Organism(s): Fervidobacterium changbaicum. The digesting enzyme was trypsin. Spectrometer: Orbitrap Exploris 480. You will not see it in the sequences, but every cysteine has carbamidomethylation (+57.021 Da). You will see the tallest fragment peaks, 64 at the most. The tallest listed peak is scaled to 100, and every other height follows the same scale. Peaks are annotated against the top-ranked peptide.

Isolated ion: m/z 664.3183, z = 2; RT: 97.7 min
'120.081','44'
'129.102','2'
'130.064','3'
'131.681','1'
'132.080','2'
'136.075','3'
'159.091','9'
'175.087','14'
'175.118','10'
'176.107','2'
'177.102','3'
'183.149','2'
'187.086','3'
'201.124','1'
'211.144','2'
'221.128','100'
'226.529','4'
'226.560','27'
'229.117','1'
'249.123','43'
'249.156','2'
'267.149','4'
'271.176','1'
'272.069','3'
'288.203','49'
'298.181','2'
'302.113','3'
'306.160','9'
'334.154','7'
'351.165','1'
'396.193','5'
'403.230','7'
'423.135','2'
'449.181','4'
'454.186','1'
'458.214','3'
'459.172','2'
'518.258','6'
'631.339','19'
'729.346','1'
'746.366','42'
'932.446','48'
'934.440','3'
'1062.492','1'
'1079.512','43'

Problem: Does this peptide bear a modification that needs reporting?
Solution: The answer is no.

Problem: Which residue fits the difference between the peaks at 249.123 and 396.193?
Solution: The match is phenylalanine (F): gap 147.070, residue mass 147.068.

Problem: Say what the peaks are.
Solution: 175.118 -> y1 +R | 288.203 -> y2 +I | 403.230 -> y3 +D | 518.258 -> y4 +D | 631.339 -> y5 +I | 746.366 -> y6 +D | 932.446 -> y7 +W | 1079.512 -> y8 +F | 249.123 -> b2 +TF | 396.193 -> b3 +F | 271.176 -> y2-NH3 | 729.346 -> y6-NH3 | 458.214 -> y7-NH3++ | 1062.492 -> y8-NH3 | 221.128 -> a2 | 201.124 -> int DI-CO | 229.117 -> int DI | 302.113 -> int WD | 306.160 -> int FW-CO | 334.154 -> int FW | 449.181 -> int FWD | 459.172 -> int DIDD | 120.081 -> immonium F | 159.091 -> immonium W

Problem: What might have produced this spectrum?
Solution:
1) TFFWDIDDIR | 99%

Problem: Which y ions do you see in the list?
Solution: y1, y2, y3, y4, y5, y6, y7 and y8.

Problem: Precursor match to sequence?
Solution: Calc. m/z 664.3195, error -1.8 ppm.

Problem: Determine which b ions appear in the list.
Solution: b2 and b3.